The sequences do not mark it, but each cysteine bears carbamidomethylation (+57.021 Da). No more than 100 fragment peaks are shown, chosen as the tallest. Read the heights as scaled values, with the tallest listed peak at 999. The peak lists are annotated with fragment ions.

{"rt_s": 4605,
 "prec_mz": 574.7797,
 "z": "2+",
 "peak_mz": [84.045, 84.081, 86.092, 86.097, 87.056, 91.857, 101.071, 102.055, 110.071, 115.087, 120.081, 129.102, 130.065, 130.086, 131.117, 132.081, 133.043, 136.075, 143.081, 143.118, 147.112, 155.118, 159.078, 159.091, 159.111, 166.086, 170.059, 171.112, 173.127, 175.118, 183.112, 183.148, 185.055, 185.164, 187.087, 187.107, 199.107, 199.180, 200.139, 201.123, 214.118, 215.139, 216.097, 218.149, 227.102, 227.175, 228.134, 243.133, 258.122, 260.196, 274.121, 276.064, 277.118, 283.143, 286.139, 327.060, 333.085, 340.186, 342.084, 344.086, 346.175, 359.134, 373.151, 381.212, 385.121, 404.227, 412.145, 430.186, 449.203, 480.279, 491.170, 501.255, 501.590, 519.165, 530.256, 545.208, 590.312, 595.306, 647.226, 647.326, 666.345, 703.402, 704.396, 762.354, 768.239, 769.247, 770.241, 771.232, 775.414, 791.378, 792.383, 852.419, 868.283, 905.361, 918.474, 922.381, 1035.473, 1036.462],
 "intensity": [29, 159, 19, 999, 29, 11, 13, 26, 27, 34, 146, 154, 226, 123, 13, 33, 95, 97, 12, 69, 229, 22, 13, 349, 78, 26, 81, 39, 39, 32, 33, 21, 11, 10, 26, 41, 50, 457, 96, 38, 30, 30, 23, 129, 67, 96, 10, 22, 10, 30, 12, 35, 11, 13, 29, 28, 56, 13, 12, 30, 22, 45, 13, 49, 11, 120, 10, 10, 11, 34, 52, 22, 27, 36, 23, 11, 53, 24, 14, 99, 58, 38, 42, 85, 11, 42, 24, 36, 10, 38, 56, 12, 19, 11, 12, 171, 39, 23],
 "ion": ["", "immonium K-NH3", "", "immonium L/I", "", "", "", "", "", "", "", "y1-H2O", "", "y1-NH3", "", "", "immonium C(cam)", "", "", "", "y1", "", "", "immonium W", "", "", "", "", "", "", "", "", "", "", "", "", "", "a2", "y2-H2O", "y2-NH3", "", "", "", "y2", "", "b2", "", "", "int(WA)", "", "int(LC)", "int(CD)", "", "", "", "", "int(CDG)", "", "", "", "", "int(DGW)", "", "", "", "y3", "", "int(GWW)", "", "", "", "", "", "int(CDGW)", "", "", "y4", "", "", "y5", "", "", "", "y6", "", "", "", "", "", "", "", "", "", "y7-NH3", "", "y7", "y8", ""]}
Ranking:
- LLCDGWWAK | confident
Molecular formula: C54H77N13O13S | Theoretical neutral mass: 1147.5485 Da | Precursor error: -3.1 ppm | Backbone bonds with an ion: 8 of 8 | Species: Saccharomyces cerevisiae

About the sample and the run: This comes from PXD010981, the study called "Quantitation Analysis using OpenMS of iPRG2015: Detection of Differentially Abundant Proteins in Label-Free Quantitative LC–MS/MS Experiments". The specimen is from Saccharomyces cerevisiae. Recorded for this sample: strain: S288c (ATCC 204508); material: tryptic digest of whole cells with spiked-in protein digests; spike-in mixture: sample 1. The protease here was trypsin. Peptides were fragmented with HCD and the spectra were recorded on Q Exactive.